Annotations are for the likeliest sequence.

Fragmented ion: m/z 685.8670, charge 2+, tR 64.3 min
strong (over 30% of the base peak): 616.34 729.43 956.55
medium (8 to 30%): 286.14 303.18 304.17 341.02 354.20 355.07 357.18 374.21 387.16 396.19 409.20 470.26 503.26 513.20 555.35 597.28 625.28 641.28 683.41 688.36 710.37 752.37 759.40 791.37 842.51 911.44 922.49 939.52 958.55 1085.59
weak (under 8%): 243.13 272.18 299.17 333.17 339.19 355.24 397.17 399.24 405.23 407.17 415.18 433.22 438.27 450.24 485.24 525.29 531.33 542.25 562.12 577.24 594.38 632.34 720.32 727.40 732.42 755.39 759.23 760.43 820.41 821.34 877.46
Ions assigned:
mz,ion
374.21,y4
503.26,y5
616.34,y6
729.43,y7
842.51,y8
956.55,y9
1085.59,y10
286.14,b3
415.18,b4
755.39,b7
485.24,y5-H2O
939.52,y9-NH3
470.26,y9-NH3²⁺
397.17,b4-H2O
625.28,b6-NH3
243.13,internal-LE
357.18,internal-LEN
Possible identities: {"GDLENLLLEAAGR": "99%"}
Mods: none | Formula: C58H99N17O21 | Monoisotopic mass: 1369.7201 Da | Error: -0.5 ppm | Intensity explained: 52% | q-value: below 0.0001 | Order not fixed by the main ion series: G1-L3, A10-R13

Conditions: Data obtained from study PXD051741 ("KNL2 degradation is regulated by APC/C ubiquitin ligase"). The material is from Arabidopsis thaliana. Experimental condition: extract: IgG bead affinity purification, in-gel tryptic digest. Protein cleavage by trypsin. Spectrometer: maXis.